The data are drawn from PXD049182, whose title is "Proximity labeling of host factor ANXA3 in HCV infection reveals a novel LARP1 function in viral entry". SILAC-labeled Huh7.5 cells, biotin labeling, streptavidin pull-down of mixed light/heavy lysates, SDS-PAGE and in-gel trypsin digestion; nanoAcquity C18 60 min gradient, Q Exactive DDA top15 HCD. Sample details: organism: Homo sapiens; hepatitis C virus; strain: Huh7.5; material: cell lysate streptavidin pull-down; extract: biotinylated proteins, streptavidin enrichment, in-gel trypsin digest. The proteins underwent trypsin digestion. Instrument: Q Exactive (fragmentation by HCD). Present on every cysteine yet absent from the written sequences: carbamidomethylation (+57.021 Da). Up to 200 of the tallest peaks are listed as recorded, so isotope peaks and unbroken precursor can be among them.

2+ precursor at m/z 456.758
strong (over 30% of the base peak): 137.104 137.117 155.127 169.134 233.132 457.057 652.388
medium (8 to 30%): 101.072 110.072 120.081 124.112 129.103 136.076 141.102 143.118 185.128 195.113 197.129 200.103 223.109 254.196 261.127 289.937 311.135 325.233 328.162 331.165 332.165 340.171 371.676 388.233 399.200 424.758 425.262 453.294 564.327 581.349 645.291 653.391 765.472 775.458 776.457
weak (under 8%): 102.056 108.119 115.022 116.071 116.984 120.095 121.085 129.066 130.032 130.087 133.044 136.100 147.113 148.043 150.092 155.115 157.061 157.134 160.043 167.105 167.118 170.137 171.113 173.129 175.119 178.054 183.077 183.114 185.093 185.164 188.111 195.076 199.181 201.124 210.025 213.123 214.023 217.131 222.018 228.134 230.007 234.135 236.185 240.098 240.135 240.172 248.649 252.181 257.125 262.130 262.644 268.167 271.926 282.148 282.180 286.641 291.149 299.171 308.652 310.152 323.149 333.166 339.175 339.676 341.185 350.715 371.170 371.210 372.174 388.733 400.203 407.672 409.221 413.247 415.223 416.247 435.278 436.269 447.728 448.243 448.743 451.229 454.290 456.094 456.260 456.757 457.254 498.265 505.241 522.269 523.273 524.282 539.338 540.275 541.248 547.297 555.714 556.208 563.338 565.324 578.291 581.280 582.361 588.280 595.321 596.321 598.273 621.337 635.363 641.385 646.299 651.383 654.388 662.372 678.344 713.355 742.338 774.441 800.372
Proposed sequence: M[Oxidation]LAQQAVK[Label:13C(6)15N(2)] (near certain)
Formula: C32[13C]6H69N9[15N]2O12S
Bonds covered: 7 of 7
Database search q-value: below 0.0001
From protein: Dolichyl-diphosphooligosaccharide--protein glycosyltransferase subunit 2 (RPN2, P04844)
Location: 620-627
Order taken from the database: none
Labelled peaks:
* 101.072 = imm(Q)
* 137.117 = y1-18
* 155.127 = y1
* 197.129 = b2-64
* 233.132 = a2
* 234.135 = a2+i
* 236.185 = y2-18
* 254.196 = y2
* 261.127 = b2
* 262.130 = b2+i
* 268.167 = b3-64
* 299.171 = int QAV
* 325.233 = y3
* 328.162 = int AQQ
* 399.200 = int AQQA
* 400.203 = int AQQA+i
* 424.758 = parent-64^2
* 425.262 = parent-64^2+i
* 435.278 = y4-18
* 436.269 = y4-17
* 448.243 = parent-17^2
* 448.743 = parent-17^2+i
* 453.294 = y4
* 456.757 = parent^2
* 524.282 = b5-64
* 564.327 = y5-17
* 581.349 = y5
* 588.280 = b5
* 595.321 = b6-64
* 596.321 = b6-64+i
* 635.363 = y6-17
* 652.388 = y6
* 653.391 = y6+i
* 765.472 = y7